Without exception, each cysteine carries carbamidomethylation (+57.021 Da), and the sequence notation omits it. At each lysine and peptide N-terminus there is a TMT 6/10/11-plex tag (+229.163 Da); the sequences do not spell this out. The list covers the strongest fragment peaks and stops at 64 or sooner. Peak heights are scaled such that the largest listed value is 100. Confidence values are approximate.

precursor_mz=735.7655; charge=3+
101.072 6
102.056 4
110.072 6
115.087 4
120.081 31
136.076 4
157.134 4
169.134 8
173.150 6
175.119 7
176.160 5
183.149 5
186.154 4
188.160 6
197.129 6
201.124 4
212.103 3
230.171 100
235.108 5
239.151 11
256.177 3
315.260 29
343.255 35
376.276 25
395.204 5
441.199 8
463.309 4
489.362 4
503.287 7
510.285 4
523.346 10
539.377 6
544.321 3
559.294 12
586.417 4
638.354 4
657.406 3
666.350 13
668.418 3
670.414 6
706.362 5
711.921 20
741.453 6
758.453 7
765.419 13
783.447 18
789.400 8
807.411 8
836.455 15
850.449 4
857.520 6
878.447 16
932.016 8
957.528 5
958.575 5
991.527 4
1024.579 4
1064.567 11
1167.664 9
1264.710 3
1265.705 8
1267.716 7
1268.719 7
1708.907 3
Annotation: y1 +K = 376.276, y2 +F = 523.346, y3 +F = 670.414, y4 +A = 741.453, y6 +SE = 957.528, y8 +PL = 1167.664, y10^2+ +VR = 711.921, y14^2+ = 932.016, b1 +L = 343.255, b3 +PV = 539.377, b4 +E = 668.418, b5 +D = 783.447, a1 = 315.260, internal PVED = 441.199, E immonium = 102.056, F immonium = 120.081, cleaved tag = 230.171
Hits:
  LPVEDVRPLSEAFFK 0.99
Modifications: only the fixed ones
Formula: C98[13C]8H167N21[15N]2O27
Theoretical neutral mass: 2204.2611 Da
Intensity explained: 52%
Bonds covered: 10 of 14
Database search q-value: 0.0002
From protein: ATP-binding cassette sub-family A member 9 (Abca9, Q8K449)
Observed mass: 2204.275 Da
Stretches of unproven order: P2-V3, V6-R7, P8-L9, S10-E11

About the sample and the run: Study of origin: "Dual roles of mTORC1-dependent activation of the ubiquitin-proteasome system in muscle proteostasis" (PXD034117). The sample analysed here came from Mus musculus. Experimental condition: material: skeletal muscle. The sample was digested using trypsin. The spectra were recorded on Q Exactive HF.